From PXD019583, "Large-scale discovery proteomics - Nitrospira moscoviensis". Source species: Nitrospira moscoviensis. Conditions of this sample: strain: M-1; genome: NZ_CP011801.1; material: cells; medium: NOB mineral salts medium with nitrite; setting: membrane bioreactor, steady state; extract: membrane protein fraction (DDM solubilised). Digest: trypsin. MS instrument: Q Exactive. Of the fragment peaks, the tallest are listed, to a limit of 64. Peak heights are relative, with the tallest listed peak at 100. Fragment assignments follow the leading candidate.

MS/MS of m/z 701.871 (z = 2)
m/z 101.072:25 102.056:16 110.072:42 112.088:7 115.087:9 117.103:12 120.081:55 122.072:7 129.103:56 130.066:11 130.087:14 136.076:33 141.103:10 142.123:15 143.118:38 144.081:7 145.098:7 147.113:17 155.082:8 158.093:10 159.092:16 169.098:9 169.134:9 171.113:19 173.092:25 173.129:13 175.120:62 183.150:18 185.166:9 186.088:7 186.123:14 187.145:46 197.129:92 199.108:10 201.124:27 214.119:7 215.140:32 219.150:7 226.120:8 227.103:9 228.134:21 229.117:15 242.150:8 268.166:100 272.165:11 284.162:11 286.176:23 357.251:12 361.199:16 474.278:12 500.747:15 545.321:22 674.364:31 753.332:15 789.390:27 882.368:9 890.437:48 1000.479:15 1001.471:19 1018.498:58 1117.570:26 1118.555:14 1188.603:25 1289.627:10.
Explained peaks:
101.072 → Q immonium
102.056 → E immonium
112.088 → R-NH3 immonium
143.118 → int(AV-CO)
145.098 → int(TA-CO)
155.082 → int(TA-H2O)
158.093 → y1-NH3
159.092 → W immonium
171.113 → int(AV)
173.092 → int(TA)
175.120 → y1
187.145 → a2
197.129 → b2-H2O
215.140 → b2
228.134 → int(VQ)
268.166 → b3-H2O
286.176 → b3
361.199 → y2
500.747 → y8-H2O^2
545.321 → y4
674.364 → y5
789.390 → y6
890.437 → y7
1000.479 → y8-H2O
1001.471 → y8-NH3
1018.498 → y8
1117.570 → y9
1188.603 → y10
Best hit: ITAVQTDEALWR (99%)
Mods: none
Molecular formula: C62H99N17O20
Monoisotopic mass: 1401.7252 Da
Bond coverage: 9 of 11
Protein match: Zinc-ribbon domain-containing protein (NITMOv2_0398, A0A0K2G7I2)
Position in protein: 43-54
Measured neutral mass: 1401.727 Da
Stretches of unproven order: I1-T2, A9-L10